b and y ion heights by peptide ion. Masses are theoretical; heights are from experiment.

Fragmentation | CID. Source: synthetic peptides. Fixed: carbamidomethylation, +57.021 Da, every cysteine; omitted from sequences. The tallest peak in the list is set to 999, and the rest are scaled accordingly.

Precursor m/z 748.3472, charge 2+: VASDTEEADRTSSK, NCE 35
373.172 135 b4
422.225 135 y4
474.219 63 b5
562.265 588 y10^2
578.326 999 y5
603.262 125 b6
619.778 268 y11^2
631.778 153 b12^2
663.294 967 y12^2
693.353 565 y6
732.305 325 b7
764.390 900 y7
893.432 855 y8
918.369 362 b9
1022.475 495 y9
1074.470 119 b10
1123.523 493 y10
1175.517 243 b11
1262.550 165 b12
1325.582 356 y12
1349.582 164 b13
1396.619 58 y13

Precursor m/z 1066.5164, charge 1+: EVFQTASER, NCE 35
304.162 8 y2
376.187 19 b3
391.194 42 y3
462.231 72 y4
504.245 23 b4
563.278 90 y5
605.293 47 b5
676.330 53 b6
691.337 55 y6
763.362 20 b7
838.405 106 y7
892.405 35 b8
937.474 999 y8

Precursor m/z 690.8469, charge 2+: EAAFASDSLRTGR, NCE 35
201.087 16 b2
232.140 30 y2
272.124 89 b3
333.188 154 y3
345.206 498 y6^2
402.720 51 y7^2
419.193 53 b4
446.236 52 y8^2
481.754 85 y9^2
489.289 46 y4
490.230 53 b5
524.757 4 b10^2
555.289 178 y10^2
575.280 6 b11^2
577.262 27 b6
590.807 221 y11^2
602.373 39 y5
626.326 999 y12^2
689.405 1 y6
779.321 9 b8
804.432 56 y7
891.464 87 y8
892.405 38 b9
962.501 85 y9
1048.506 130 b10
1109.570 22 y10
1149.553 24 b11
1180.607 9 y11
1206.575 108 b12
1251.644 1 y12

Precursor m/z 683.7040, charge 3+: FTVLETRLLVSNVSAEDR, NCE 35
210.098 2 y3^2
245.616 7 y4^2
249.123 16 b2
289.132 11 y5^2
290.146 18 y2
338.667 15 y6^2
348.192 11 b3
395.688 7 y7^2
419.188 60 y3
424.237 28 b7^2
439.204 51 y8^2
461.276 26 b4
480.779 69 b8^2
488.738 81 y9^2
490.226 163 y4
537.321 296 b9^2
545.280 45 y10^2
577.258 791 y5
586.856 306 b10^2
590.318 31 b5
601.822 40 y11^2
630.372 112 b11^2
676.326 150 y6
687.393 33 b12^2
691.366 11 b6
730.397 43 y13^2
736.927 999 b13^2
780.443 184 b14^2
790.369 116 y7
794.918 94 y14^2
815.962 68 b15^2
847.467 50 b7
851.460 120 y15^2
877.401 256 y8
880.483 60 b16^2
900.994 222 y16^2
937.997 169 b17^2
951.518 131 y17^2
960.551 113 b8
976.469 237 y9
1073.635 132 b9
1089.553 26 y10
1172.704 73 b10
1202.638 9 y11
1259.736 5 b11
1373.779 7 b12